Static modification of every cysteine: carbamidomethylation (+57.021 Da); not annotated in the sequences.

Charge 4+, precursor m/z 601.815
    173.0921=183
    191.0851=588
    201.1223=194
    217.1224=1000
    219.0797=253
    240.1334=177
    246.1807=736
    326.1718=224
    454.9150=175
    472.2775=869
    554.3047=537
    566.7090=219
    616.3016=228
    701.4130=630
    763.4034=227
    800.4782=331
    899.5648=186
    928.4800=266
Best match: SMEKGKDWEITAEVVTKPEVK
How sure: highly likely, 90%
Formula: C106H174N26O35S
Monoisotopic mass: 2403.2356 Da
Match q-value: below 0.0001
Protein's organism: Streptococcus mutans
Residues whose order the peaks leave open: S1-M2, E3-E13, T16-K17, P18-E19, V20-K21
Interpreted peaks:
173.0921	int TA
191.0851	a(2)
201.1223	int VT
219.0797	b(2)
246.1807	y(2)
326.1718	int PEV
472.2775	y(4)
701.4130	y(6)
800.4782	y(7)
899.5648	y(8)

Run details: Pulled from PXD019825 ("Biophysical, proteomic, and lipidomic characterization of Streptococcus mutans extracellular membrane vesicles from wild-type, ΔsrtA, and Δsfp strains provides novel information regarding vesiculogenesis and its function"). In terms of species, the sample is from Streptococcus mutans serotype C. Sample conditions: material: cytoplasmic membrane; medium: Terleckyj defined medium; genotype: srtA deletion. Proteins were subjected to digestion with trypsin. Mass spectrometer: Q Exactive HF.